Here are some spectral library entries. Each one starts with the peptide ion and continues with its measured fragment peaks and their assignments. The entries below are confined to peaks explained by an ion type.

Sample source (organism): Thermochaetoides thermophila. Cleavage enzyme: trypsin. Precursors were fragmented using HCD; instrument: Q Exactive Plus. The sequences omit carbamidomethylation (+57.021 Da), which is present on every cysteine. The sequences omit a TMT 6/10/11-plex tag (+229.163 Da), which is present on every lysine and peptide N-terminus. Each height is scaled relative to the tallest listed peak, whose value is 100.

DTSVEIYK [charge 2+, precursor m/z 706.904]
230.169 82 cleaved tag
345.195 45 b1
376.274 43 y1
418.249 13 a2
446.243 20 b2
505.279 8 a3
515.266 6 b3-H2O
533.276 33 b3
539.338 58 y2
604.347 13 a4
614.332 5 b4-H2O
632.343 32 b4
652.421 35 y3
697.899 25 precursor-H2O++
733.389 11 a5
761.386 100 b5
781.462 46 y4
846.476 7 a6
874.470 55 b6
880.534 18 y5
967.566 29 y6
1009.538 5 a7
1037.535 28 b7
1050.605 5 y7-H2O
1068.610 36 y7
ID confidence: very strong

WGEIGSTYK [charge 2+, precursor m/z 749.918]
230.170 100 cleaved tag
376.275 35 y1
388.253 13 a1
416.248 22 b1
473.266 7 b2
539.337 14 y2
574.318 7 a3
602.312 44 b3
640.384 10 y3
687.400 7 a4
715.398 21 b4
727.415 14 y4
740.912 24 precursor-H2O++
741.412 25 precursor-H2O++ 13C
772.417 10 b5
784.438 47 y5
859.450 9 b6
897.521 32 y6
932.503 4 a7
960.498 12 b7
1026.566 10 y7
1083.585 45 y8
1095.565 7 a8
1123.561 15 b8
ID confidence: very strong